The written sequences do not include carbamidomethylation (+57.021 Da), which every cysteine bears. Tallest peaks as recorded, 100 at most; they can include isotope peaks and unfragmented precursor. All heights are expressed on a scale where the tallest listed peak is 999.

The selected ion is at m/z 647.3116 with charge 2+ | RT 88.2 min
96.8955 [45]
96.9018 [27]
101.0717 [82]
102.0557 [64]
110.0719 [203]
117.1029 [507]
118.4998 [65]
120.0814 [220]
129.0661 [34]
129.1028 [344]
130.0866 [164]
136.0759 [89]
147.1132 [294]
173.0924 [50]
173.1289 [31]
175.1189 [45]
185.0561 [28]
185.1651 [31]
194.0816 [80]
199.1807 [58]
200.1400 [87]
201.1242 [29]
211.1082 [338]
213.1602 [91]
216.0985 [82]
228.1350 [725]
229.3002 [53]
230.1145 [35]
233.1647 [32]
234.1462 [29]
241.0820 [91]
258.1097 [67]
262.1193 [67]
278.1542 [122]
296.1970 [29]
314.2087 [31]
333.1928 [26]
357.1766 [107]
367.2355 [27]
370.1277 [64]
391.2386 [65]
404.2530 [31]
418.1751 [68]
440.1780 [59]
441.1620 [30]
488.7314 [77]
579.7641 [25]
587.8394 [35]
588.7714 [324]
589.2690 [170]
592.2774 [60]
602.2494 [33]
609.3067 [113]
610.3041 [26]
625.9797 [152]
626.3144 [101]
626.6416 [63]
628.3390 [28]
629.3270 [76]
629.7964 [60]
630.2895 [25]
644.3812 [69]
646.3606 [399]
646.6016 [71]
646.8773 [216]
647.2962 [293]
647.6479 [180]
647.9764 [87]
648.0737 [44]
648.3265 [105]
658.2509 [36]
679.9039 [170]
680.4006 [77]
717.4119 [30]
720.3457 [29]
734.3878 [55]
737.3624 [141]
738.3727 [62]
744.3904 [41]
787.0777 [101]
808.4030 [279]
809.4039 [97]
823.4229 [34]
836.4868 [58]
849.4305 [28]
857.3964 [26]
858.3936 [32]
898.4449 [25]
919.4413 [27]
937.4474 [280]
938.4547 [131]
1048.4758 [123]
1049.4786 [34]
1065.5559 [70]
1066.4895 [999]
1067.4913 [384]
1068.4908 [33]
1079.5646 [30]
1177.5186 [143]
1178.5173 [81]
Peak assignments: 147.1132 = y1+ +K; 278.1542 = y2+ +M; 391.2386 = y3+ +L; 609.3067 = y4+ +W(+31.99); 737.3624 = y5+ +Q; 808.4030 = y6+ +A; 937.4474 = y7+ +E; 1066.4895 = y8+ +E; 228.1350 = b2+ +VQ; 357.1766 = b3+ +E; 129.1028 = y1-H2O+; 130.0866 = y1-NH3+; 592.2774 = y4-NH3+; 720.3457 = y5-NH3+; 919.4413 = y7-H2O+; 1048.4758 = y8-H2O+; 1177.5186 = y9-NH3+; 588.7714 = y9-H2O++; 211.1082 = b2-NH3+; 200.1400 = a2+; 230.1145 = internal QE-CO; 258.1097 = internal QE; 418.1751 = internal AQW(+31.99); 101.0717 = Q immonium; 102.0557 = E immonium; 589.2690 = y9-H2O++ isotope; 809.4039 = y6+ isotope; 938.4547 = y7+ isotope; 1049.4786 = y8-H2O+ isotope; 1067.4913 = y8+ isotope; 1068.4908 = y8+ 2nd isotope; 1178.5173 = y9-NH3+ isotope
Putative peptide: VQEEAQW(+31.99)LMK (90%)
Modifications: dioxidation on W7; Calculated mass: 1292.6071 Da; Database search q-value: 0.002; Residues whose order the peaks leave open: V1-Q2

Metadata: Taxon: Mus musculus. Sample details: material: primary hepatocytes; genotype: liver-specific Cluh knockout. Proteins were digested with trypsin. MS2 spectra: HCD, acquired on Q Exactive.